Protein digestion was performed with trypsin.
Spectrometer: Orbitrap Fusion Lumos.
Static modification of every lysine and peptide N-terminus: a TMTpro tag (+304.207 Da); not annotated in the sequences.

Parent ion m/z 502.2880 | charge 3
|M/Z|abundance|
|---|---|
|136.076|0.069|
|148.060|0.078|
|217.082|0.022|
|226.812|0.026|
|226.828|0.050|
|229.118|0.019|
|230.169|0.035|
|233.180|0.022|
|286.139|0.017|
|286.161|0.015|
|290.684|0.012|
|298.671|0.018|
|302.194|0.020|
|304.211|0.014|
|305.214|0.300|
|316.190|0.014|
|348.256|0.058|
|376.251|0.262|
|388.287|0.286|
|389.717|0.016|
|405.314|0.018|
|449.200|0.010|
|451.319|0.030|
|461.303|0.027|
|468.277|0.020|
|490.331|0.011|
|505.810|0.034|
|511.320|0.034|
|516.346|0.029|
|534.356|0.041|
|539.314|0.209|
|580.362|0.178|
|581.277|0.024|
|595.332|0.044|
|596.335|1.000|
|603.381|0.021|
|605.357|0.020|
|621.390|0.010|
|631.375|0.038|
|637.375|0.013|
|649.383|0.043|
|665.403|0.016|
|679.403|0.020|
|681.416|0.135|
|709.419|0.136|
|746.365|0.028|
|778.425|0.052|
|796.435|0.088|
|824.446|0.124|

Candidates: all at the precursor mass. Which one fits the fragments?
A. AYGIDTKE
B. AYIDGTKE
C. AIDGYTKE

Option A: AYGIDTKE.

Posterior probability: 0.99
Peak assignments: Y immonium 136.076, y1 148.060, DT internal 217.082, ID internal 229.118, GID internal 286.139, y2++ 290.684, intact tag 305.214, a1 348.256, b1 376.251, y4-H2O++ 389.717, YGID internal 449.200, a2 511.320, TK-H2O internal 516.346, TK internal 534.356, b2 539.314, y2 580.362, b3 596.335, DTK-H2O internal 631.375, DTK internal 649.383, b7++ 679.403, y3 681.416, b4 709.419, y4-H2O 778.425, y4 796.435, b5 824.446